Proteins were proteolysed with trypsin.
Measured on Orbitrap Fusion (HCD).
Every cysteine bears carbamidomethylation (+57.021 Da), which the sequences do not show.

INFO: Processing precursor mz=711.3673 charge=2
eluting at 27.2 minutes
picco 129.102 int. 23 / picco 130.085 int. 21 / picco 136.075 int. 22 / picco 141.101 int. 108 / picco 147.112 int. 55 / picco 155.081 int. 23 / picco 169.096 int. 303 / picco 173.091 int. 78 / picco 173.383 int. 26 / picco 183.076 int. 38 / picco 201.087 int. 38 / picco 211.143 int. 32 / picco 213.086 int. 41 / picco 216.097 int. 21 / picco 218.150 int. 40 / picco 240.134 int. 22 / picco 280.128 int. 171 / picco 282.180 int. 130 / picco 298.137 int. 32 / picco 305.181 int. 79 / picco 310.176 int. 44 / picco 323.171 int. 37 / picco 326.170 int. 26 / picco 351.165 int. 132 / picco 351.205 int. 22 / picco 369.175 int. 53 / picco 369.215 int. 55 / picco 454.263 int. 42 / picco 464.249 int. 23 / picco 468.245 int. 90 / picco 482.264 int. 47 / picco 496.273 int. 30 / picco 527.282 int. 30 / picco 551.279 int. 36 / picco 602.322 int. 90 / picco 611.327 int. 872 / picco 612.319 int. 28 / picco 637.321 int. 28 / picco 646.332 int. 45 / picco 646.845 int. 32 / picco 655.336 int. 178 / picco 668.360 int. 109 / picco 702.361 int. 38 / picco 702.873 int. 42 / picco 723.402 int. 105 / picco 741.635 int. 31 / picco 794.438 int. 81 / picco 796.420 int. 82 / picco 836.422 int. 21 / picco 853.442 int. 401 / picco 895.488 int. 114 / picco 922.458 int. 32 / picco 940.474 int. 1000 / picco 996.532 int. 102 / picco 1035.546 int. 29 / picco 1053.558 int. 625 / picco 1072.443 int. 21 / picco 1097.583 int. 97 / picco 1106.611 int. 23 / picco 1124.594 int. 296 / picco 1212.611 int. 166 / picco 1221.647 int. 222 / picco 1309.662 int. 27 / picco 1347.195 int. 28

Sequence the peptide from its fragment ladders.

From precursor m/z 711.3673 and charge 2+, the neutral mass comes to 1420.720 Da.

Here is the y series, read from the C-terminus and starting from water plus a proton (19.018):
y1 147.112: +128.094 = K
y2 218.150: +71.038 = A
y3 305.181: +87.031 = S
y4 468.245: +163.064 = Y
y6 668.360: +200.115 = a gap consistent with L/I + S, or T + V
y7 796.420: +128.060 = Q
y8 853.442: +57.022 = G
y9 940.474: +87.032 = S
y10 1053.558: +113.084 = L/I
y11 1124.594: +71.036 = A
y12 1221.647: +97.053 = P
Subtract the last y ion from the whole peptide (MH+): 200.08 = a gap consistent with A + E

b ions, from the N-terminus, starting at a proton (1.007):
b2 201.087: +200.080 = a gap consistent with A + E
b3 298.137: +97.050 = P
b4 369.175: +71.038 = A
b5 482.264: +113.089 = L/I

Combined: [200.080 Da]PALSGQ[200.115 Da]YSAK. These steps give only the mass of each gap. Any L could be I.

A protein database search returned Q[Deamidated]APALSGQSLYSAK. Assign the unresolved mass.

Gap 200.080 -> Q[Deamidated]A (200.080)
Gap 200.115 -> SL (200.116)
Peptide mass: 1420.720 Da (calculated).

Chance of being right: 99%
Peak identities:
| m/z | ion |
|---|---|
| 129.102 | y1-H2O |
| 130.085 | y1-NH3 |
| 136.075 | Y immonium |
| 141.101 | AP-CO internal |
| 147.112 | y1 |
| 169.096 | AP internal |
| 173.091 | a2 |
| 183.076 | b2-H2O |
| 201.087 | b2 |
| 216.097 | QS internal |
| 218.150 | y2 |
| 240.134 | APA internal |
| 280.128 | b3-H2O |
| 282.180 | PAL internal |
| 298.137 | b3 |
| 305.181 | y3 |
| 351.165 | b4-H2O |
| 369.175 | b4 |
| 369.215 | PALS internal |
| 454.263 | a5 |
| 464.249 | b5-H2O |
| 468.245 | y4 |
| 482.264 | b5 |
| 527.282 | y10 2+ |
| 551.279 | b6-H2O |
| 602.322 | y12-H2O 2+ |
| 611.327 | y12 2+ |
| 646.845 | y13 2+ |
| 668.360 | y6 |
| 702.361 | p-H2O 2+ |
| 796.420 | y7 |
| 836.422 | y8-NH3 |
| 853.442 | y8 |
| 922.458 | y9-H2O |
| 940.474 | y9 |
| 1035.546 | y10-H2O |
| 1053.558 | y10 |
| 1124.594 | y11 |
| 1221.647 | y12 |